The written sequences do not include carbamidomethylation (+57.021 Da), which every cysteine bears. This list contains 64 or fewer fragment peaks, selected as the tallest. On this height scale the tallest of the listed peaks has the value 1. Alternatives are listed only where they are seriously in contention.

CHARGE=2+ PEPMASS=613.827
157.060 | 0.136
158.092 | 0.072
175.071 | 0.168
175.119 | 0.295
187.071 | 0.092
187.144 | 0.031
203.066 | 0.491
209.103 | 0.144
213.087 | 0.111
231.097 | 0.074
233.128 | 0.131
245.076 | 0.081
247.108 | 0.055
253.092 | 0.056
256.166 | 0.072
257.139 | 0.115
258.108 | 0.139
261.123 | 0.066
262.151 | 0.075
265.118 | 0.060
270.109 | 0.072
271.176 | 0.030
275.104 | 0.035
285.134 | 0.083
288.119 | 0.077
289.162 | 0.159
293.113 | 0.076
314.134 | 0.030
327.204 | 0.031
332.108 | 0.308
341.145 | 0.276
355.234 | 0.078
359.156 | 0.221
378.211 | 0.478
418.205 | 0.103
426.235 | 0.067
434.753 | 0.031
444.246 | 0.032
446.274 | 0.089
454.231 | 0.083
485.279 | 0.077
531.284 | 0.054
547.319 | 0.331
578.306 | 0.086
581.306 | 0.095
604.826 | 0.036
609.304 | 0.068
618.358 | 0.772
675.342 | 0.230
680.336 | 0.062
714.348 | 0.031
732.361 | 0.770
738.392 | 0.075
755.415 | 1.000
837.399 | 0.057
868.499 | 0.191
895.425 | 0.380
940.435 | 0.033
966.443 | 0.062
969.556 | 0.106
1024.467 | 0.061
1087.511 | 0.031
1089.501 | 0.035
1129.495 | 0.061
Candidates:
1) AGETIHATALSR, 99%
PTMs: none | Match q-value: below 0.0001 | Observed mass: 1225.639 Da | Order taken from the database: G2-E3, A9-L10
Assignments: [(175.119, "y1"), (262.151, "y2"), (446.274, "y4"), (547.319, "y5"), (618.358, "y6"), (755.415, "y7"), (378.211, "y7²⁺"), (868.499, "y8"), (434.753, "y8²⁺"), (969.556, "y9"), (485.279, "y9²⁺"), (578.306, "y11²⁺"), (258.108, "b3"), (359.156, "b4"), (609.304, "b6"), (680.336, "b7"), (158.092, "y1-NH3"), (738.392, "y7-NH3"), (426.235, "y8-NH3²⁺"), (341.145, "b4-H2O"), (454.231, "b5-H2O"), (581.306, "a6"), (604.826, "precursor-H2O²⁺"), (187.071, "internal GE"), (209.103, "internal HA"), (213.087, "internal ET-H2O"), (231.097, "internal ET"), (270.109, "internal GET-H2O"), (288.119, "internal GET")]

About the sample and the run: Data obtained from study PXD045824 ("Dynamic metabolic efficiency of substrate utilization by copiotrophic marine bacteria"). Species in the dataset: Alteromonas macleodii and Ruegeria pomeroyi DSS-3. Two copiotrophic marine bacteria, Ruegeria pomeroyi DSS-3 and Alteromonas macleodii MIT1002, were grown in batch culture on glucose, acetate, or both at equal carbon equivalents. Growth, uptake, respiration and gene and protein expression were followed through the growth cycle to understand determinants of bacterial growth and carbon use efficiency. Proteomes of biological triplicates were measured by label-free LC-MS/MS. For digestion, trypsin was used. Spectra from Orbitrap Fusion.